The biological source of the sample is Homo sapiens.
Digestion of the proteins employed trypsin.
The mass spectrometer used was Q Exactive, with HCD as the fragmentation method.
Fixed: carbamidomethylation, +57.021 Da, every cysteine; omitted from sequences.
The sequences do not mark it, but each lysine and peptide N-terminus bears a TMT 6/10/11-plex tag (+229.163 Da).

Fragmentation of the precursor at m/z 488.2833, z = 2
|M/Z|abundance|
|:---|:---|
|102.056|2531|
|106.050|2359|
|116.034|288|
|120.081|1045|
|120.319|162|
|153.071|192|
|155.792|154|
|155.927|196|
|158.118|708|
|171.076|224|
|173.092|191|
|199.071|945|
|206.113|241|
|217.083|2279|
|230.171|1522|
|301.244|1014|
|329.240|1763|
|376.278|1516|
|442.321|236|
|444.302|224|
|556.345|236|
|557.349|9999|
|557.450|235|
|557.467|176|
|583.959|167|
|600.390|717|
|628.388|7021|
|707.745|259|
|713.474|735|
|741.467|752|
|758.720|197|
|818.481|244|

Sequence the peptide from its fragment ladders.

Neutral mass 974.552 Da (precursor m/z 488.2833, 2+).

Here is the b series, read from the N-terminus and starting from a proton (1.007):
b1 329.240: +328.233 = V with the terminal +229.16
b2 442.321: +113.081 = L/I
b3 557.349: +115.028 = D
b4 628.388: +71.039 = A
b5 741.467: +113.079 = L/I
Last b -> MH+ - H2O (whole peptide): 216.08 = possibly D + T, or E + S

Combined: VLDAL<216.08>. These steps give only the mass of each gap. I and L are not distinguished.

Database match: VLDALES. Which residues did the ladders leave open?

The gap of 216.08 is ES, calculated 216.075.
Calculated mass 974.549 Da; observed 974.552 Da.

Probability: 0.99
Annotation: 557.349 b3, 628.388 b4, 102.056 E immonium, 106.050 y1, 217.083 y2-H2O, 329.240 b1, 230.171 cleaved tag, 301.244 a1, 741.467 b5, 713.474 a5, 600.390 a4, 442.321 b2